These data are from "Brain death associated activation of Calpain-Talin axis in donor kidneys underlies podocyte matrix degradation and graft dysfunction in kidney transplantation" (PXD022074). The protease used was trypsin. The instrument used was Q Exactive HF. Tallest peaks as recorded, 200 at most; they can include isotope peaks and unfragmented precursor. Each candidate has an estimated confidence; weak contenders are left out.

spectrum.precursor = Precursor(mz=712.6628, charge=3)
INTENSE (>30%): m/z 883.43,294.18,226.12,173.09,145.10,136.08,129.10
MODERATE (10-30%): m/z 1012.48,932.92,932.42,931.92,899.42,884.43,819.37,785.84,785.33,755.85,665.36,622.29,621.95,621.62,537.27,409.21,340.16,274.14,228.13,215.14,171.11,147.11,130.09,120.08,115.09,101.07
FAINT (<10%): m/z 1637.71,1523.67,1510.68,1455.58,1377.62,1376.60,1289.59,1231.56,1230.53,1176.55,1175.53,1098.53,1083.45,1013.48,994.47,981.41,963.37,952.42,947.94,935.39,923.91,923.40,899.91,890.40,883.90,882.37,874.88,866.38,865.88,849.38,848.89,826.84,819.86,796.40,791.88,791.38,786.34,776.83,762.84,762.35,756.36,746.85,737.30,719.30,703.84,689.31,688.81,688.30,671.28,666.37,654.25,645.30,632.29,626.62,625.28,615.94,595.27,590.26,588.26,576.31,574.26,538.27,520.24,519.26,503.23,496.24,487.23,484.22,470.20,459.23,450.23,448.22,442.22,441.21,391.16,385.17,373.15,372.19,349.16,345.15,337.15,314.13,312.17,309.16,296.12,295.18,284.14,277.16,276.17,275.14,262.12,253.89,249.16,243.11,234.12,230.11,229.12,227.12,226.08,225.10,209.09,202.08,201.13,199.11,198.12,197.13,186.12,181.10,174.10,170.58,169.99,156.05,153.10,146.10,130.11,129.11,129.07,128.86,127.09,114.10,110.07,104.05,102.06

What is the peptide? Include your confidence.
TATPQNFSNYESMKQDFK - almost certain

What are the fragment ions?
mz,ion
101.07,imm Q
102.06,imm E
104.05,imm M
120.08,imm F
129.10,y1-H2O+
130.09,y1-NH3+
130.11,y1-H2O+ M+1
136.08,imm Y
145.10,a2+
146.10,a2+ M+1
147.11,y1+
171.11,int(TP-CO)
173.09,b2+
174.10,b2+ M+1
181.10,int(TP-H2O)
198.12,int(PQ-CO)
199.11,int(TP)
202.08,int(SN)
226.12,int(PQ)
227.12,int(PQ) M+1
234.12,int(NF-CO)
243.11,int(QN)
262.12,int(NF)
274.14,b3+
275.14,b3+ M+1
276.17,y2-H2O+
277.16,y2-NH3+
294.18,y2+
295.18,y2+ M+1
340.16,int(PQN)
372.19,int(KQD)
391.16,int(QDF)
409.21,y3+
441.21,int(TPQN)
442.22,y7++
487.23,int(PQNF)
503.23,int(MKQD)
519.26,y4-H2O+
520.24,y4-NH3+
537.27,y4+
538.27,y4+ M+1
574.26,int(PQNFS)
588.26,y9++
621.62,y15+++
621.95,y15+++ M+1
622.29,y15+++ M+2
645.30,y10++
665.36,y5+
688.30,int(PQNFSN)
688.81,y11++
689.31,y11++ M+1
762.35,y12++
796.40,y6+
819.37,y13++
874.88,y14-NH3++
883.43,y7+
884.43,y7+ M+1
923.40,y15-NH3++
923.91,y15-NH3++ M+1
931.92,y15++
932.42,y15++ M+1
932.92,y15++ M+2
994.47,y8-H2O+
1012.48,y8+
1013.48,y8+ M+1
1175.53,y9+
1289.59,y10+
1376.60,y11+
1377.62,y11+ M+1
1523.67,y12+
1637.71,y13+